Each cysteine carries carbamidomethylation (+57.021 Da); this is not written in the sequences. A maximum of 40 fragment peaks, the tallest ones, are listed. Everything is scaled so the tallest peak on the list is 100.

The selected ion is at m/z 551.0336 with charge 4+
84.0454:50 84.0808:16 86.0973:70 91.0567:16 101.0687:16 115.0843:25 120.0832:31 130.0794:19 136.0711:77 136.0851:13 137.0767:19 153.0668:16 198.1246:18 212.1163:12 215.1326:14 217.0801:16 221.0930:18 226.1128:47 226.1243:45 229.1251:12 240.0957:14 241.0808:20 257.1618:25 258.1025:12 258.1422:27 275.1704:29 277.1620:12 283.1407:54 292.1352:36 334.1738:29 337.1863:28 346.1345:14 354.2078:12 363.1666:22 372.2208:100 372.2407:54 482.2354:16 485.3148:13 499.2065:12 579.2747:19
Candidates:
#1 FYQASTSELYGLVQEIPQK, 60%
Neutral mass: 2200.105 Da
Fragment matches: 275.1704 is y2; 372.2208 is y3; 485.3148 is y4; 257.1618 is y2-H2O; 258.1422 is y2-NH3; 283.1407 is a2; 334.1738 is internal-LYG; 363.1666 is internal-YQA; 84.0454 is E-H2O immonium; 84.0808 is K-NH3 immonium; 86.0973 is L/I immonium; 120.0832 is F immonium

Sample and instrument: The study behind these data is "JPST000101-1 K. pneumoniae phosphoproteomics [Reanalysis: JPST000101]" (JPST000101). The sample was taken from Klebsiella pneumoniae. Recorded for this sample: extract: phosphopeptide enrichment. Proteins were proteolysed with trypsin. Data acquired on TripleTOF 5600.